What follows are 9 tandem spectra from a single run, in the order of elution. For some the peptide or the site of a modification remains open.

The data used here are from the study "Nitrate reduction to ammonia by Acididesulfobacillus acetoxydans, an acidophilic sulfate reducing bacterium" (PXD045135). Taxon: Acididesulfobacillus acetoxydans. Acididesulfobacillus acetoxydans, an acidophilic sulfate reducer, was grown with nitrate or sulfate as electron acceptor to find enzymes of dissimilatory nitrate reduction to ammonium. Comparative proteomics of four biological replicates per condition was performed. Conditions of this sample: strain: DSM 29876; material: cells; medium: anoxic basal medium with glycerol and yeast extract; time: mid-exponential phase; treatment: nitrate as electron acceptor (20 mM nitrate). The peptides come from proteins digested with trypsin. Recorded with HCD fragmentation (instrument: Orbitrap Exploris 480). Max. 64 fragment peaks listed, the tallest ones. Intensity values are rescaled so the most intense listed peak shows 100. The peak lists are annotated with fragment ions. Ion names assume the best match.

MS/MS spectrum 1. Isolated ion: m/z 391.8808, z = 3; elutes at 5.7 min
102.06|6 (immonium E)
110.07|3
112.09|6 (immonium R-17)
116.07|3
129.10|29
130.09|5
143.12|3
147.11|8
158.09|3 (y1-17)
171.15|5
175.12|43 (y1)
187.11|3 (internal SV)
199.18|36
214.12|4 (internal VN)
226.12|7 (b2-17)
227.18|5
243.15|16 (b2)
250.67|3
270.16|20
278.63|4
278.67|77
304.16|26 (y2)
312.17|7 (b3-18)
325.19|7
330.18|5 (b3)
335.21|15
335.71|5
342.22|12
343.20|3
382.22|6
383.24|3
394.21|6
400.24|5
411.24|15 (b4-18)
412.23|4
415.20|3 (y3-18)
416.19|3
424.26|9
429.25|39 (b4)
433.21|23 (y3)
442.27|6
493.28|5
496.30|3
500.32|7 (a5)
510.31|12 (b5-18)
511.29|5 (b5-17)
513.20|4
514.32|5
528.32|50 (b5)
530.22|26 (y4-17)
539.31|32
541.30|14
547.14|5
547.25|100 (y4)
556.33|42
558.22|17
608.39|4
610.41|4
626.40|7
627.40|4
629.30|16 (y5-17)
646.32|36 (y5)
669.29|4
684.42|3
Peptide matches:
1. NKSVVVNEER - 0.99
Protein's organism: Acididesulfobacillus acetoxydans

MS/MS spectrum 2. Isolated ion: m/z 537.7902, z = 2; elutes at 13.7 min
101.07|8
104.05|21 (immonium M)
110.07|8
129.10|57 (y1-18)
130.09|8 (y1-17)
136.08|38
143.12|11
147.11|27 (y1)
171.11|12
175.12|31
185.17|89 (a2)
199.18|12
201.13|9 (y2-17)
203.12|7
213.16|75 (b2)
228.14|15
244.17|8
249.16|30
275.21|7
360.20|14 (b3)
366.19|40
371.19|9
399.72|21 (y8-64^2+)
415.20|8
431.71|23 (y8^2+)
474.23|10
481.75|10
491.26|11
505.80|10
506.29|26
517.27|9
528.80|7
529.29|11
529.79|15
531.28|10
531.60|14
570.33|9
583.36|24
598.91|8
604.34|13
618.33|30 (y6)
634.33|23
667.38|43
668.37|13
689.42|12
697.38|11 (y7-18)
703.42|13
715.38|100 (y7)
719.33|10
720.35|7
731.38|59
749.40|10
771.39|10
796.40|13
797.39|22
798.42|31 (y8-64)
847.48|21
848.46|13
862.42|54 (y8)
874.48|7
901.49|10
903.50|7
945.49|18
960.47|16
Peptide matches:
1. LVM[+15.9949]PPMATAK - 0.65
2. LVMPPM[+15.9949]ATAK - 0.25
Localization is not certain.
Protein's organism: Acididesulfobacillus acetoxydans

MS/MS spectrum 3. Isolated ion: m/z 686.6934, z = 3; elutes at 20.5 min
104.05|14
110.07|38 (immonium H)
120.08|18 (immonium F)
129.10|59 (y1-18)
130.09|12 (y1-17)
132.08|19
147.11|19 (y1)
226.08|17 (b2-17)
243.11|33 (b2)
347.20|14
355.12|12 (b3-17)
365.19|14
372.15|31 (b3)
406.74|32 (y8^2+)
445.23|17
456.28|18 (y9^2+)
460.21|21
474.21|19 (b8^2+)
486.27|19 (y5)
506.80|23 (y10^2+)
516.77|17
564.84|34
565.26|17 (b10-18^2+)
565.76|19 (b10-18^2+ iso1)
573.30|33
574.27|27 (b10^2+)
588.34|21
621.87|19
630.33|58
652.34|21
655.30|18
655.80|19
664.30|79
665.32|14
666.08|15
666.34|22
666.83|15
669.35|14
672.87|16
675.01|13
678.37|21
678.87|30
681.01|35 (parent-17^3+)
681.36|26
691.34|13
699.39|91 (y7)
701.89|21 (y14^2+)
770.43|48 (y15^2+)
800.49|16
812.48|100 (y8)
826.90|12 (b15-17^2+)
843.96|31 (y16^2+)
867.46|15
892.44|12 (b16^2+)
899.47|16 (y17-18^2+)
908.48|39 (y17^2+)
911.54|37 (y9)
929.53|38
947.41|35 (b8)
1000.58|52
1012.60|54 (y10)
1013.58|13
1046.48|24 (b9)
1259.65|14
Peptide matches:
1. NQEFHSGFVTVIGRPNAGK - 0.99
Protein's organism: Acididesulfobacillus acetoxydans
Another precursor seems to contribute: MNKAELVAAVAEK/2 at m/z 687.38, with y3 (347.20), b4 (445.23), y6 (588.34), y8 (800.49), y9 (929.53), y10 (1000.58)

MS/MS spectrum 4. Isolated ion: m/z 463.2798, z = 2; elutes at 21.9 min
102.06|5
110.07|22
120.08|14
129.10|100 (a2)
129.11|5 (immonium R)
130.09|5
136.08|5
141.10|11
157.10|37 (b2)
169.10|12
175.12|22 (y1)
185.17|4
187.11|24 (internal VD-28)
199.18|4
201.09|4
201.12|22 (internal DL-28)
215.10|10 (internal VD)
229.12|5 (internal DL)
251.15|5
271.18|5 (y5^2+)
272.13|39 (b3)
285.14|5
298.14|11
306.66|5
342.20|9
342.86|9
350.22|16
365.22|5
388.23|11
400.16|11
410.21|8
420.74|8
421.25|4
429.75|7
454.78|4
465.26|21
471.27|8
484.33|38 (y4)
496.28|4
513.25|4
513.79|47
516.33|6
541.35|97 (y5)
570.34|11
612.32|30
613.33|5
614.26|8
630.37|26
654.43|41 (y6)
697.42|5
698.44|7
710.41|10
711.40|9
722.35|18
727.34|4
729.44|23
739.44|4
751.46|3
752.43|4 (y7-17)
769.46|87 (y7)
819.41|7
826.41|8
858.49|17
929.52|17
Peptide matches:
1. GVDLGPVIR - 0.99
Protein's organism: Acididesulfobacillus acetoxydans
Another precursor seems to contribute: VIHFDVDPAEVNKNVR/4 at m/z 463.75, with b3 (350.22), y3 (388.23), y4 (516.33), b5 (612.32), y5 (630.37), y6 (729.44), b7 (826.41), y7 (858.49), y8 (929.52)

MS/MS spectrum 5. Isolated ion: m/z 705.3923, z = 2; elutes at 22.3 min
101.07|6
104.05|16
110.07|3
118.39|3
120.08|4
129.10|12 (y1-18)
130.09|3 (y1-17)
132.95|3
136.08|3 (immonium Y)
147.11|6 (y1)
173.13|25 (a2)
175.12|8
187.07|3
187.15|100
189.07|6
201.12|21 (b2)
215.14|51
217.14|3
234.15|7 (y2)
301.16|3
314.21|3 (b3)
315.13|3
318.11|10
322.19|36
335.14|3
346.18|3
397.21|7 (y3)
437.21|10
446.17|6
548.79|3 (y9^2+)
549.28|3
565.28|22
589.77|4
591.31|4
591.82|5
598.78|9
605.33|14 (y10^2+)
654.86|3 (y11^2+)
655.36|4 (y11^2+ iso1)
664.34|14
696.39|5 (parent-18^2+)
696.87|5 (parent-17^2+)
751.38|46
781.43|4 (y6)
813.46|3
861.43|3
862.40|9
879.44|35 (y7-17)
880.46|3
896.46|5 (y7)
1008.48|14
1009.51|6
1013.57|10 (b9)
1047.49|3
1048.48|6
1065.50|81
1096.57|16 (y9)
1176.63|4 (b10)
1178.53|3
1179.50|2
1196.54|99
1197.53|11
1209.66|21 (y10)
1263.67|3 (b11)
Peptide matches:
1. TVLSIDRLDYSK - 0.99
Protein's organism: Acididesulfobacillus acetoxydans
Another precursor seems to contribute: TIMGEQSVQDFR/2 at m/z 705.84, with y1 (175.12), b2 (215.14), y2 (322.19), b3 (346.18), y3 (437.21), y4 (565.28), y5 (664.34), y6 (751.38), y8 (1008.48), y9 (1065.50), y10 (1196.54)

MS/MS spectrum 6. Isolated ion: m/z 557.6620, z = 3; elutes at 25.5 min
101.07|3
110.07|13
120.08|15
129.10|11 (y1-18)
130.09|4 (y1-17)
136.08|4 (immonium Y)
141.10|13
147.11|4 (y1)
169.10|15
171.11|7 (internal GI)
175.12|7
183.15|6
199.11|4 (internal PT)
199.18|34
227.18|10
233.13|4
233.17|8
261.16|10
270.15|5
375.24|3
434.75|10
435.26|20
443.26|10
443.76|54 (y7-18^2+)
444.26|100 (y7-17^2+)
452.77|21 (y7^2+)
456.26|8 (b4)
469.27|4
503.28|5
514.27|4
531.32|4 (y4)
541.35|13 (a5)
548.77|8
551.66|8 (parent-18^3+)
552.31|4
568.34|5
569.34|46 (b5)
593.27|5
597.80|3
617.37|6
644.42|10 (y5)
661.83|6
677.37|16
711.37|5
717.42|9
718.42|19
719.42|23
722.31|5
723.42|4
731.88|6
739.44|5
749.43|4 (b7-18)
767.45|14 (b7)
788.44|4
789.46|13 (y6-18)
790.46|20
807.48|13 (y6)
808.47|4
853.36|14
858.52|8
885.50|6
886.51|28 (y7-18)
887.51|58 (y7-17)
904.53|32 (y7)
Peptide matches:
1. RIEGIPTPYLDRLK - 0.99
Protein's organism: Acididesulfobacillus acetoxydans

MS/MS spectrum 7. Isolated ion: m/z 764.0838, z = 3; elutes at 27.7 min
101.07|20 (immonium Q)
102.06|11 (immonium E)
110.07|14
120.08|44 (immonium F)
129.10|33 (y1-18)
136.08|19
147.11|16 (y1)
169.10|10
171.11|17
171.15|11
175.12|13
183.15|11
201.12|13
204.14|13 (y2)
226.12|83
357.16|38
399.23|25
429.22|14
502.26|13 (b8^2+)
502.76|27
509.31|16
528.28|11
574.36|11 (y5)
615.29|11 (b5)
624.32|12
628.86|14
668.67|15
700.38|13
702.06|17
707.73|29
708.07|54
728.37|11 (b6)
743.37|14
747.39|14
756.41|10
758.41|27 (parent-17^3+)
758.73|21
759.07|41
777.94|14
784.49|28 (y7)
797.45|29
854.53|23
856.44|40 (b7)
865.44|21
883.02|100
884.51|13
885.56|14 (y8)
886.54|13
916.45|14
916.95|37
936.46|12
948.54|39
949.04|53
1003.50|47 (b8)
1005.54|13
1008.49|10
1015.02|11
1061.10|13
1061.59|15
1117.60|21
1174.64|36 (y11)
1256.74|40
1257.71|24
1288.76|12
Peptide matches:
1. SREQNLQFIGTMTPIKLEGK - 0.99
Protein's organism: Acididesulfobacillus acetoxydans

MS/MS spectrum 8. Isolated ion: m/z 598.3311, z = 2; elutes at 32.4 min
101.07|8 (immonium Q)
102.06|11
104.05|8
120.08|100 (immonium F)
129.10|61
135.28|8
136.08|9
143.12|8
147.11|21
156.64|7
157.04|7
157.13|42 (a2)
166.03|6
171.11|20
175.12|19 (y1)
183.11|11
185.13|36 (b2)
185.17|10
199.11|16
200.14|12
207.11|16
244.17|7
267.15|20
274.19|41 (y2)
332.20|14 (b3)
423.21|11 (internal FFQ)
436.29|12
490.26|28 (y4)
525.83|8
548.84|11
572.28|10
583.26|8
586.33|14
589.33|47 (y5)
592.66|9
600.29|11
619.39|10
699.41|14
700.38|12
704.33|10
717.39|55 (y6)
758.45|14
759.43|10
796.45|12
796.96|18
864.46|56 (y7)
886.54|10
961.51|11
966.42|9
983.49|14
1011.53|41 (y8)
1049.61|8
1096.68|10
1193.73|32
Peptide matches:
1. ALFFQVTDVR - 0.99
Protein's organism: Acididesulfobacillus acetoxydans

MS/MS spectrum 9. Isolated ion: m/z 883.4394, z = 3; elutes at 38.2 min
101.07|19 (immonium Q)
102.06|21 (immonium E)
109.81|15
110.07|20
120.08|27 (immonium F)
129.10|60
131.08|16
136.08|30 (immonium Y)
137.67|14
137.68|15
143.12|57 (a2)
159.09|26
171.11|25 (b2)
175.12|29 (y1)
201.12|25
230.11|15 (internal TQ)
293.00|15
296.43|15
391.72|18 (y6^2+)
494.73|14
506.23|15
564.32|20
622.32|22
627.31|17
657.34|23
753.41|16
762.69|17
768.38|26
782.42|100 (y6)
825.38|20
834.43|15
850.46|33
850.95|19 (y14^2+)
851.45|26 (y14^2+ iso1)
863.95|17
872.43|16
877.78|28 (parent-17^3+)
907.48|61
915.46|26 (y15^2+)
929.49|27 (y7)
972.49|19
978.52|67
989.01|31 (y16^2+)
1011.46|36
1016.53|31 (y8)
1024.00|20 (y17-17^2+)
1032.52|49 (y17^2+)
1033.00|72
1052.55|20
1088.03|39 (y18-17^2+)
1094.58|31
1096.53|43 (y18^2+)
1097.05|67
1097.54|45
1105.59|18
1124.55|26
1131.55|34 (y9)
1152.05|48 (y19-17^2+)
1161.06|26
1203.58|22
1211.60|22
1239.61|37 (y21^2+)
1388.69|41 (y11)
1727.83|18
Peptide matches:
1. GLGTQQSFENVVEKDSFPYSFLR - 0.99
Protein's organism: Acididesulfobacillus acetoxydans